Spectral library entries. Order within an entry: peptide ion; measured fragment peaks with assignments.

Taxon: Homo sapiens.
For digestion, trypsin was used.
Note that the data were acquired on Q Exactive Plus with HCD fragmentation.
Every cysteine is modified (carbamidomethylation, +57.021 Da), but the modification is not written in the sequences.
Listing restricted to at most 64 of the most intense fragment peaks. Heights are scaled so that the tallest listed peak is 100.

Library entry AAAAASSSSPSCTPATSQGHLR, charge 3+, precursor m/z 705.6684
107.392 4
110.071 15 imm H
115.087 18 a2
129.102 4
141.102 4 PA-CO internal
143.081 45 b2
147.113 4
157.097 3 SP-CO internal
169.097 23 PA internal
175.071 4 SS internal
175.119 15 y1
185.092 8 SP internal
214.118 69 b3
240.133 10
244.093 4
257.160 13 a4
283.140 5
285.155 39 b4
288.202 7 y2
299.136 3
311.171 8
327.112 5 PSC-H2O internal
328.198 8
331.126 4
337.151 3
345.123 4 PSC internal
354.177 6
355.159 6
356.200 8
370.170 3
401.214 3
428.165 4
441.210 4
446.170 8 PSCT internal
482.282 8 y4
483.758 13 y9++
515.259 4
597.287 14
610.340 5 y5
614.307 5
651.834 4
657.817 4 y12++
658.806 3
686.312 4 b9-H2O
697.373 15 y6
697.830 9 y13-NH3++
698.360 5
749.860 9 y14++
793.372 5 y15++
798.424 15 y7
813.422 7
836.890 5 y16++
862.396 4
869.457 8 y8
880.399 8 y17++
915.926 5 y18++
942.457 6
949.487 4 y9-NH3
966.511 100 y9
1056.508 15
1067.564 18 y10
1227.582 9 y11
1314.616 5 y12
1411.671 15 y13
Conf.: 0.99

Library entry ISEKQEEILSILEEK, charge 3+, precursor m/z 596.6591
102.055 16 imm E
120.081 5
129.102 37 y1-H2O
130.086 6 y1-NH3
136.075 9
147.113 15 y1
173.128 33 a2
175.118 7
183.112 5 b2-H2O
196.144 5
197.129 8
199.181 9 IL-CO internal
201.123 34 b2
214.154 10
215.139 8 EI-CO internal
227.175 6 IL internal
240.134 13
241.081 6 EE-H2O internal
243.133 13 EI internal
258.145 25 y2-H2O
259.091 6 EE internal
276.155 29 y2
296.196 11 ILS-H2O internal
314.206 11 ILS internal
372.177 9 EEI internal
387.189 27 y3-H2O
405.197 19 y3
408.706 7
422.702 8 b7++
425.239 5
428.260 8
443.248 9 EILS internal
465.250 5
483.211 6
504.276 6
515.241 5
518.281 48 y4
586.324 8 b5
588.818 11
602.274 5
628.333 8
631.364 27 y5
674.383 9
715.363 13 b6
716.353 6
718.397 100 y6
731.315 15
740.362 5
753.387 11
826.384 9
831.481 50 y7
833.480 5
837.448 5
837.939 5 y14++
838.440 6 y14++ isotope
844.404 61 b7
852.457 9
929.481 5
939.472 6 b8-H2O
944.560 9 y8
953.508 22
957.488 34 b8
1073.592 5
1202.644 8 y10
Conf.: 0.99

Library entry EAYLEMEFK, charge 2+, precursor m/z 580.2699
102.055 11 a1
120.081 24 imm F
129.102 13 y1-H2O
130.086 9 y1-NH3
136.075 100 imm Y
141.102 3
147.112 17 y1
155.081 15
173.092 25 a2
175.119 7
183.076 13 b2-H2O
183.112 3
201.087 16 b2
201.123 46
207.113 3
215.139 6 LE-CO internal
221.128 4
229.117 6
243.080 4 EM-H2O internal
243.133 13 LE internal
249.159 17
261.090 10 EM internal
262.150 3
276.170 4 y2-H2O
277.154 7 y2-NH3
294.181 42 y2
318.144 6
333.186 10
344.148 3
346.139 8 b3-H2O
364.149 4 b3
372.121 5 EME-H2O internal
374.174 3 LEM internal
390.132 7 EME internal
405.212 12 y3-H2O
406.196 5 y3-NH3
408.155 3 MEF internal
423.224 9 y3
431.229 4
444.246 5
459.224 4 b4-H2O
462.229 17
503.215 4 LEME internal
554.263 30 y4
559.255 3
575.314 13
604.326 4
612.335 4
665.295 15 y5-H2O
666.290 5
683.305 46 y5
697.356 10
722.381 7
745.865 3
754.870 18
769.344 3
787.359 3
796.388 35 y6
815.352 6
823.430 7
914.427 3
959.450 15 y7
997.461 5
1015.463 3
Conf.: 0.99